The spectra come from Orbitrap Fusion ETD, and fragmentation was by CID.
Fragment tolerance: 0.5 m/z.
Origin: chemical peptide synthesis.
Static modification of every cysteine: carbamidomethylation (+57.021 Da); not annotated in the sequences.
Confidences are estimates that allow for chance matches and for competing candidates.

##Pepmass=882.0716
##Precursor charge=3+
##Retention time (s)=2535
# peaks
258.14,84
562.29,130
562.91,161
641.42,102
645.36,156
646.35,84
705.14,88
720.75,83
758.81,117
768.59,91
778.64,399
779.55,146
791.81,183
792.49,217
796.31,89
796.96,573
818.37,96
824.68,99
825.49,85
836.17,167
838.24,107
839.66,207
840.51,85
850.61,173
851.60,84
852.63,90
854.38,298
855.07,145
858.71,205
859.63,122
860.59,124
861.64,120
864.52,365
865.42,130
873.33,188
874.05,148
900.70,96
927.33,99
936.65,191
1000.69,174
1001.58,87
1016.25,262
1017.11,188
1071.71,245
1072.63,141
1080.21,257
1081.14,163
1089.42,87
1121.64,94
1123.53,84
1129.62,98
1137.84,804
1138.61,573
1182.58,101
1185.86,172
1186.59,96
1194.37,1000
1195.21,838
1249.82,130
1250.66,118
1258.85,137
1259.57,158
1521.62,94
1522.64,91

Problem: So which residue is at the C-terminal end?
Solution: Lysine, symbol K.

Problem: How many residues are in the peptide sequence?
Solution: The peptide has 21 residues.

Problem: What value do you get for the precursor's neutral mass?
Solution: Taking the proton mass 1.00728 off the m/z and then multiplying by 3 gives 2643.193 Da.

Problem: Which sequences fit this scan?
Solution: AWLDQCAEDFREPPHFPCLQK
Confidence in the match: near certain

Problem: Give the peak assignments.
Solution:
ion	m/z
y5	645.36
y6	792.49
y9	1123.53
y9(2+)	562.29
y11(2+)	705.14
y12(2+)	778.64
y13(2+)	836.17
y14(2+)	900.70
y16(2+)	1016.25
y17(2+)	1080.21
y18(2+)	1137.84
y18(3+)	758.81
y19(2+)	1194.37
b2	258.14
b9	1089.42
b12	1521.62
b16(2+)	1000.69
b20(2+)	1249.82
b14(2+) or y20(3+)	858.71
y5+i	646.35
b12+i	1522.64

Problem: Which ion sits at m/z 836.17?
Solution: The peak at m/z 836.17 is y13(2+): the last 13 residues (DFREPPHFPCLQK), charge 2+.

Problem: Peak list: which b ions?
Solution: b2, b9, b12, b16 and b20.

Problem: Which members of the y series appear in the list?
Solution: y5, y6, y9, y11, y12, y13, y14, y16, y17, y18 and y19.

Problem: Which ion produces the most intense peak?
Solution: The signal at m/z 1194.37 corresponds to y19(2+), namely the last 19 residues (LDQCAEDFREPPHFPCLQK), charge 2+.